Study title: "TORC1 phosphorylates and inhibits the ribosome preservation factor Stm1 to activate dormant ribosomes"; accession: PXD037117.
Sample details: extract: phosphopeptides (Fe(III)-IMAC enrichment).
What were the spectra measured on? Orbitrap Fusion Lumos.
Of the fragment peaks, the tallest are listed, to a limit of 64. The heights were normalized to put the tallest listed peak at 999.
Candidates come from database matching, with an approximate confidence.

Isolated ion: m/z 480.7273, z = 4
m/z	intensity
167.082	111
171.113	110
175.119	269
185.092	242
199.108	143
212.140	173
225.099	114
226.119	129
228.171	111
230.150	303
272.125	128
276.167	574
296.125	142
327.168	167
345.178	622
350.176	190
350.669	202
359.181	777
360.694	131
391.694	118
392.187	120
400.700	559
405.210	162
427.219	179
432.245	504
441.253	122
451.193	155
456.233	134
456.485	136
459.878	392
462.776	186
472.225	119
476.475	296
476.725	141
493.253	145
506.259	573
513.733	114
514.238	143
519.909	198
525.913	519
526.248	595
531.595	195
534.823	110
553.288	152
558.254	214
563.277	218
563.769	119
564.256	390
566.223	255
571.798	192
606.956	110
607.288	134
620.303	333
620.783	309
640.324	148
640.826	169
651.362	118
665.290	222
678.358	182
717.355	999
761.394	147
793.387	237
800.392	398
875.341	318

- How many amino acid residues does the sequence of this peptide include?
  It has 16 residues.

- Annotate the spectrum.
  175.119: y1+ +R | 276.167: y2+ +T | 405.210: y3+ +E | 506.259: y4+ +T | 620.303: y5+ +N | 717.355: y6+ +P | 359.181: y6++ | 513.733: y8++ +KT(+79.97) | 620.783: y10++ +DV | 459.878: y11+++ +H | 525.913: y13+++ +PT | 564.256: y14+++ +D | 606.956: y15+++ +K | 230.150: b2+ +TK | 345.178: b3+ +D | 350.176: y6-H2O++ | 350.669: y6-NH3++ | 800.392: y7-H3PO4+ | 400.700: y7-H3PO4++ | 571.798: y10-H3PO4++ | 640.324: y11-H3PO4++ | 212.140: b2-H2O+ | 327.168: b3-H2O+ | 526.248: b5-NH3+ | 553.288: b10-H3PO4++ | 456.233: parent-H3PO4++++ | 476.475: parent-NH3++++ | 171.113: internal PT-CO | 199.108: internal PT | 228.171: internal VK | 451.193: internal DPTH | 678.358: internal PTHDVK | 456.485: parent-H3PO4++++ 13C | 476.725: parent-NH3++++ 13C | 514.238: y8++ 13C | 607.288: y15+++ 13C | 640.826: y11-H3PO4++ 13C

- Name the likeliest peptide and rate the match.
  1. TKDPTHDVKT(+79.97)PNTETR (confident, 99%)

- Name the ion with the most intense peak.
  The peak at m/z 717.355 comes from y6+, that is, the last 6 residues (PNTETR), charge 1+.

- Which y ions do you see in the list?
  y1, y2, y3, y4, y5, y6, y8, y10, y11, y13, y14 and y15.

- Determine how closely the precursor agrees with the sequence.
  Theory gives m/z 480.7269; the error is then +0.8 ppm.